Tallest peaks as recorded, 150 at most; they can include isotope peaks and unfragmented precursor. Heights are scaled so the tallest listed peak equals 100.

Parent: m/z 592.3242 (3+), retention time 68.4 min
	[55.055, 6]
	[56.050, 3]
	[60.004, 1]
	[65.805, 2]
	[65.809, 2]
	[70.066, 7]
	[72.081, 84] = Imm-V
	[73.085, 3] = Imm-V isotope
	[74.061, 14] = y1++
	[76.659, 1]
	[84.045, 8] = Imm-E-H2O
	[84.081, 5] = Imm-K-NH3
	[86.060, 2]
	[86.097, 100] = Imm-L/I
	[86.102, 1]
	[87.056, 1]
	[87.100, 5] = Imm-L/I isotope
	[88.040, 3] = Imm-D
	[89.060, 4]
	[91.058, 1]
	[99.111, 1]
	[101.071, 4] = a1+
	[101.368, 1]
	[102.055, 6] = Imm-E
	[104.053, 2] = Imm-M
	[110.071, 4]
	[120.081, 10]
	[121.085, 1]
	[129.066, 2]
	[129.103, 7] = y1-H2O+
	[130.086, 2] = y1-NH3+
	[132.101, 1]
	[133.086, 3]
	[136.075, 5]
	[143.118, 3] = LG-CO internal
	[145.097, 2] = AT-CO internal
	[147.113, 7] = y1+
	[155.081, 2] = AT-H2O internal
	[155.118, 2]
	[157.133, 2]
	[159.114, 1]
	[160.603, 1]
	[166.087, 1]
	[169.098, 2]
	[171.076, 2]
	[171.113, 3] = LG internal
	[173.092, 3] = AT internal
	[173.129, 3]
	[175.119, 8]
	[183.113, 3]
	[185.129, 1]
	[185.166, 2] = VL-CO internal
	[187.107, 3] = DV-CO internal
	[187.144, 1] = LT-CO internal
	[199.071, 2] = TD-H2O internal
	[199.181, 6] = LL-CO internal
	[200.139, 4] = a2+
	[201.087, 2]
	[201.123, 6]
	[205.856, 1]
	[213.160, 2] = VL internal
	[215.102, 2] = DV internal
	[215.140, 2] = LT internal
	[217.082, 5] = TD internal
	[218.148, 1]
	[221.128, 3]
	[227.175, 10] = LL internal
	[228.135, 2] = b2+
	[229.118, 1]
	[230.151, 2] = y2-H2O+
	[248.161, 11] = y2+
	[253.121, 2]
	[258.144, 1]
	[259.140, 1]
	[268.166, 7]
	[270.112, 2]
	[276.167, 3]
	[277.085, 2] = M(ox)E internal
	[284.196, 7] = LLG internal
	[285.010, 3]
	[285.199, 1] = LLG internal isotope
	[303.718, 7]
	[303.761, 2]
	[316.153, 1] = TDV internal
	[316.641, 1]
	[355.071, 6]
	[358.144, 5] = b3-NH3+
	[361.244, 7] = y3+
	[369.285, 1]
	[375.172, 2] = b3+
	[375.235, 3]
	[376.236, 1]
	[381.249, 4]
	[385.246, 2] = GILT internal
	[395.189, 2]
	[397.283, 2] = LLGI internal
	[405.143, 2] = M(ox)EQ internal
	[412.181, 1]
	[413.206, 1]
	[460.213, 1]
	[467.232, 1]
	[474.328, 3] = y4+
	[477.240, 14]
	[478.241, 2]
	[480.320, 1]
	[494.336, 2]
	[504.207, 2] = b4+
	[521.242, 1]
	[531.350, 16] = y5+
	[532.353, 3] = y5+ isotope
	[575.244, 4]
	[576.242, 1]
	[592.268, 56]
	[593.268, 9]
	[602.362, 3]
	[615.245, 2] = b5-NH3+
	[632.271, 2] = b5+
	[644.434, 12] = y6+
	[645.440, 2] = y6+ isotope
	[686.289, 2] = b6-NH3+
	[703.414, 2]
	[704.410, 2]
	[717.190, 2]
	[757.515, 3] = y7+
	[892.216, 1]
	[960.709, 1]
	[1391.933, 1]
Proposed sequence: QVM(ox)EQATDVLLGILTK, probability 0.99
PTMs: oxidation on M3
Calculated monoisotopic mass: 1773.9546 Da
Error: -2.2 ppm
Cleavages seen: 11 of 15
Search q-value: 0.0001
Protein match: Peptidase T (pepT, A0ABN9YQ02)
Organism: Fructobacillus tropaeoli
Precursor neutral mass: 1773.951 Da
Order not fixed by the main ion series: Q1-V2, A6-V9

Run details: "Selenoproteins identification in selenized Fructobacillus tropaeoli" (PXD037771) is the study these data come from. The specimen is from Fructobacillus tropaeoli. The sample: strain: CRL 2034; material: cell-free extract; medium: MRSf; time: 24 h growth; extract: size-exclusion chromatography selenium peak fraction, trypsin digest. Protein cleavage by trypsin. Instrument and fragmentation method: Q Exactive HF, HCD.